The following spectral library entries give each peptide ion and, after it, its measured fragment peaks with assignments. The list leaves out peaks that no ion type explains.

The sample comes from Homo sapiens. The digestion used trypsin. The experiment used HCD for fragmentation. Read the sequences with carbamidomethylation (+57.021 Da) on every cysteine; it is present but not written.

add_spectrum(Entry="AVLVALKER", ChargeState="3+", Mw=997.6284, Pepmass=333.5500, mass_to_charge=[143.119, 157.134, 171.113, 175.120, 185.130, 185.166, 213.161, 273.175, 284.198, 304.162, 308.693, 358.228, 414.770, 415.229, 432.258, 528.316, 545.343, 599.354, 616.380, 715.449], relInt=[555, 44, 122, 143, 15, 456, 210, 50, 65, 61, 167, 175, 139, 20, 200, 17, 250, 53, 1000, 240], label=["a2", "internal AL-CO", "b2", "y1", "internal AL", "internal VL-CO", "internal VL", "y4^2", "b3", "y2", "y5^2", "y6^2", "y7^2", "y3-NH3", "y3", "y4-NH3", "y4", "y5-NH3", "y5", "y6"])
Confidence in the match: 99%

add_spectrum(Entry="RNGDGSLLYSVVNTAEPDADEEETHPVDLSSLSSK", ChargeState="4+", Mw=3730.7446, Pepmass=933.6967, mass_to_charge=[321.175, 399.151, 407.213, 416.179, 488.748, 523.258, 532.263, 572.791, 581.796, 608.326, 685.977, 700.340, 721.407, 729.864, 738.880, 765.888, 813.426, 887.443, 922.425, 929.445, 929.705, 976.482, 1028.474, 1032.554, 1045.501, 1063.514, 1083.983, 1092.994, 1128.510, 1162.585, 1169.605, 1179.027, 1227.061, 1236.062, 1261.651, 1262.649, 1270.646, 1276.571, 1277.082, 1285.590, 2055.934], relInt=[40, 32, 145, 42, 44, 304, 127, 258, 39, 51, 66, 247, 68, 124, 220, 61, 424, 140, 165, 71, 70, 208, 1000, 316, 365, 188, 198, 262, 255, 421, 52, 76, 122, 299, 197, 213, 50, 45, 160, 183, 49], label=["y3", "internal PDAD", "b8^2", "internal NTAE", "b9^2", "b10-H2O^2", "b10^2", "b11-H2O^2", "b11^2", "y6", "y19^3", "b7", "y7", "b14-H2O^2", "b14^2", "b15-NH3^2", "b8", "b17^2", "y17^2", "precursor-NH3^4", "precursor-NH3^4+i", "b9", "y19^2", "y10", "b10-H2O", "b10", "y20-H2O^2", "y20^2", "y21^2", "b11", "y11", "y22^2", "y23-H2O^2", "y23^2", "b12", "b12+i", "y12", "y24-H2O^2", "y24-NH3^2", "y24^2", "y19"])
Confidence in the match: 99%

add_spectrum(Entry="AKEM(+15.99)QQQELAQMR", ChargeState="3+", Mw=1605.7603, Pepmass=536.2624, mass_to_charge=[158.092, 175.119, 200.103, 200.139, 240.098, 257.124, 258.108, 289.133, 301.187, 302.641, 306.159, 329.182, 358.159, 366.671, 412.221, 417.193, 422.187, 429.217, 430.701, 434.218, 476.218, 486.708, 488.231, 493.246, 495.223, 505.255, 587.254, 601.316, 604.277, 618.339, 715.305, 729.370, 732.333, 747.382, 843.364, 858.418, 860.396, 875.441, 972.404, 989.435], relInt=[34, 162, 46, 154, 103, 55, 60, 55, 71, 74, 134, 42, 75, 130, 49, 58, 45, 55, 65, 297, 92, 38, 63, 76, 65, 1000, 37, 31, 103, 813, 46, 73, 112, 547, 41, 106, 79, 168, 59, 100], label=["y1-NH3", "y1", "internal AQ", "b2", "internal QE-H2O", "internal QQ", "internal QE", "y2-NH3", "a3", "b5^2", "y2", "b3", "b6-NH3^2", "b6^2", "b4-CH4SO", "y3-NH3", "b7-NH3^2", "y7-H2O^2", "b7^2", "y3", "b4", "b8-NH3^2", "y4-NH3", "y8-H2O^2", "b8^2", "y4", "b5-NH3", "y5-NH3", "b5", "y5", "b6-NH3", "y6-H2O", "b6", "y6", "b7-NH3", "y7-NH3", "b7", "y7", "b8-NH3", "b8"])
Confidence in the match: 95%